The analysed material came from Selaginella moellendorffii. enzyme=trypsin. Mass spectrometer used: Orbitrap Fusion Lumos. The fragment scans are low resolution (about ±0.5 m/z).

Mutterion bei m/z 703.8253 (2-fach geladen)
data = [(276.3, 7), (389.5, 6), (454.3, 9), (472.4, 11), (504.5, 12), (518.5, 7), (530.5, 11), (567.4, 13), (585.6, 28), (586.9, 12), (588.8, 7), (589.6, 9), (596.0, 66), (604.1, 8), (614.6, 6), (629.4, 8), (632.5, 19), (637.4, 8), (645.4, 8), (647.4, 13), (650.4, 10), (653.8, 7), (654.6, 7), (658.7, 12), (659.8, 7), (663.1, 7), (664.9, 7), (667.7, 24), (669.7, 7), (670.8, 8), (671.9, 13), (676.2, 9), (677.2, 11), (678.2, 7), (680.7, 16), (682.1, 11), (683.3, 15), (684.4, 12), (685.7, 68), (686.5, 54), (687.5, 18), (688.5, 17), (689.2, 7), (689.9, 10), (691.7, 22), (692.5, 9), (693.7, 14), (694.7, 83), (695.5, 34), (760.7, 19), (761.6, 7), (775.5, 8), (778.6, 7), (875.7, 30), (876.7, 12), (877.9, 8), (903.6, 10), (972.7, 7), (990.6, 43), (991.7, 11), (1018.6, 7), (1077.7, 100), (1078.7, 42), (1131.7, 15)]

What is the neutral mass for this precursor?
1405.636 Da, where the mass equals 2 times (m/z − 1.00728).

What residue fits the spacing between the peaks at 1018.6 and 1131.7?
Peak-to-peak difference 113.1; matches leucine or isoleucine (L/I), residue mass 113.1.

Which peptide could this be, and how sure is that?
1. TDISDDQQDITR (high)

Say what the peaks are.
1077.7 → y9
694.7 → p-H2O++
596.0 → y10++
990.6 → y8
1078.7 → y9 13C
875.7 → y7
760.7 → y6
632.5 → y5
1131.7 → b10
647.4 → b6
876.7 → y7 13C
504.5 → y4
991.7 → y8 13C
903.6 → b8
629.4 → b6-H2O
775.5 → b7
276.3 → y2
1018.6 → b9
761.6 → y6 13C
972.7 → y8-H2O
389.5 → y3
614.6 → y5-H2O

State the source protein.
Ribulose bisphosphate carboxylase/oxygenase activase, chloroplastic (SELMODRAFT_445595, D8SJU9), residues 80 to 91; it is shared, with other genes numbering 1.

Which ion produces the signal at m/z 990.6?
Ion y8 is the peak at m/z 990.6: the last 8 residues (DDQQDITR), charge 1+.

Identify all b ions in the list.
b6, b7, b8, b9 and b10.